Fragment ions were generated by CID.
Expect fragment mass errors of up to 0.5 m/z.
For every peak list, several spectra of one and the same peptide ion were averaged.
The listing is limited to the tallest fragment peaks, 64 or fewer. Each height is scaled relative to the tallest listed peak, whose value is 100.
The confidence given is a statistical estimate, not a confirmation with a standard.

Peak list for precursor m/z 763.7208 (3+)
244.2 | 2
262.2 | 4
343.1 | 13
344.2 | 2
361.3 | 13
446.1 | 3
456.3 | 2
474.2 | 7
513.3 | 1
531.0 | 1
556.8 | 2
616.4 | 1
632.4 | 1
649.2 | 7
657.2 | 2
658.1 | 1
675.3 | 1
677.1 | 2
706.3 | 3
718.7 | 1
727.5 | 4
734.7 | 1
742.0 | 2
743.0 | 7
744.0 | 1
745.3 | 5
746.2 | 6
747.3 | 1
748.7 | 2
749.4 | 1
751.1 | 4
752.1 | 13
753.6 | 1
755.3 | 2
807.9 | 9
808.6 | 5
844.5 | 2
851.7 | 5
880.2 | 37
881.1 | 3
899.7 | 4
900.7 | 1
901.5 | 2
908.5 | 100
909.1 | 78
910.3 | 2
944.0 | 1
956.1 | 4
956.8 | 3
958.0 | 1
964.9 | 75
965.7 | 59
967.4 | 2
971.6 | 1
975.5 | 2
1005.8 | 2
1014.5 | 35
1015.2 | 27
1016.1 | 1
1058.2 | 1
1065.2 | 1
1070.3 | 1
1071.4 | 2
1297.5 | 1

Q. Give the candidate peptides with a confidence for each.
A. C[Carbamidomethyl]TVIGGSGFLGQHMVEQLLSR
Estimated confidence: secure, 99%

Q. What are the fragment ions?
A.
  343.1 b3-H2O
  361.3 b3
  474.2 b4
  556.8 y9++
  706.3 y12++
  727.5 y6-H2O
  745.3 y6
  807.9 y14++
  844.5 y7
  851.7 y15++
  880.2 y16++
  899.7 y17-H2O++
  901.5 b17++
  908.5 y17++
  956.1 y18-H2O++
  964.9 y18++
  975.5 y8
  1014.5 b19++ or y19++

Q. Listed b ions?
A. b3, b4 and b17.